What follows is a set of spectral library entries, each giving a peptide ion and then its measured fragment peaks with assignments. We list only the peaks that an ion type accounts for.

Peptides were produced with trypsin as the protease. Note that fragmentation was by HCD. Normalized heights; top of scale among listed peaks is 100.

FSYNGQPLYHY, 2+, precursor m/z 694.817
- 1241.556 : 6 "y10"
- 1154.526 : 7 "y9"
- 991.463 : 15 "y8"
- 974.437 : 7 "y8-NH3"
- 877.419 : 13 "y7"
- 692.341 : 59 "y5"
- 569.237 : 3 "b5"
- 511.265 : 10 "int PLYH"
- 482.204 : 17 "y3"
- 380.160 : 6 "b3-H2O"
- 374.209 : 6 "int PLY"
- 335.135 : 11 "int YNG"
- 319.140 : 49 "y2"
- 301.130 : 19 "y2-H2O"
- 300.131 : 6 "int NGQ"
- 278.114 : 9 "int YN"
- 251.103 : 5 "int SY"
- 235.108 : 13 "b2"
- 233.093 : 6 "int SY-H2O"
- 226.119 : 14 "int QP"
- 223.108 : 15 "int SY-CO"
- 217.097 : 7 "b2-H2O"
- 211.144 : 6 "int PL"
- 207.113 : 27 "a2"
- 198.124 : 6 "int QP-CO"
- 136.076 : 100 "Y immonium"
- 120.081 : 81 "F immonium"
- 110.071 : 28 "H immonium"
- 101.071 : 8 "Q immonium"
Confidence: 0.99